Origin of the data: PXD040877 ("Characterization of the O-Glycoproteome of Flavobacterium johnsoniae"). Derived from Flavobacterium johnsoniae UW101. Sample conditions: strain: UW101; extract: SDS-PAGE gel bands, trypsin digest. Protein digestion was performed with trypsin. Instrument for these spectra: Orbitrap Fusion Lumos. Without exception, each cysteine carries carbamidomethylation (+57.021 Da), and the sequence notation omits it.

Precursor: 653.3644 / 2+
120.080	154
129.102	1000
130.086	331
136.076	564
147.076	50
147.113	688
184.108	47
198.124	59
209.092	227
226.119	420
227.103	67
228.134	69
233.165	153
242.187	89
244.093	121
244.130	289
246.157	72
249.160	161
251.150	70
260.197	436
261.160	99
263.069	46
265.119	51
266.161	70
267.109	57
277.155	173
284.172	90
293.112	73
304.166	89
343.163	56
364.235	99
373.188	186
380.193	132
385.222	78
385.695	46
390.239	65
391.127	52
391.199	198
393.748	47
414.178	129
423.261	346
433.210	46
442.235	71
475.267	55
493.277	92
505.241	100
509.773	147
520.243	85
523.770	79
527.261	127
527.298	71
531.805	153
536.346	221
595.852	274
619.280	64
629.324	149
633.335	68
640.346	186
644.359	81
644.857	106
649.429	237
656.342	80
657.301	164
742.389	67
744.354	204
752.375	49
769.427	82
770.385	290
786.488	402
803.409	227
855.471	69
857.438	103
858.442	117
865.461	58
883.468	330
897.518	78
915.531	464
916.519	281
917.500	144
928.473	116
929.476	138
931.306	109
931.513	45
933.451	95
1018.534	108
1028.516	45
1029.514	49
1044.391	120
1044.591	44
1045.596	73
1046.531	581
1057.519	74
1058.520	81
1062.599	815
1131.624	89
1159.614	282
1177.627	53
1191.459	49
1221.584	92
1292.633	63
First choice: DKFEHLLYLK, probability 99%
Backbone bonds with an ion: 9 of 9; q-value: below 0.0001; Taxon: Flavobacterium johnsoniae; Measured neutral mass: 1304.714 Da; Stretches of unproven order: none
Annotation: 129.102 y1-18; 1062.599 y8; 147.113 y1; 1046.531 b8; 136.076 immonium Y; 915.531 y7; 260.197 y2; 226.119 b2-18; 786.488 y6; 423.261 y3; 130.086 y1-17; 883.468 b7; 770.385 b6; 244.130 b2; 1159.614 b9; 595.852 y9(2+); 649.429 y5; 536.346 y4; 391.199 b3; 373.188 b3-18; 277.155 int LY; 657.301 b5; 249.160 int LY-28; 120.080 immonium F; 531.805 y8(2+); 380.193 int EHL; 414.178 int FEH; 527.261 int FEHL; 1018.534 a8; 644.857 precursor-17(2+); 364.235 int HLL; 493.277 int EHLL; 242.187 y2-18; 1131.624 a9; 520.243 b4; 644.359 precursor-18(2+); 523.770 b8(2+); 897.518 y7-18; 527.298 int HLLY; 442.235 b7(2+); 251.150 int HL; 855.471 a7; 742.389 a6; 227.103 b2-17; 390.239 int LLY; 865.461 b7-18; 267.109 int EH; 752.375 b6-18; 1029.514 b8-17; 393.748 y6(2+); 385.695 b6(2+); 1028.516 b8-18; 1044.591 y8-18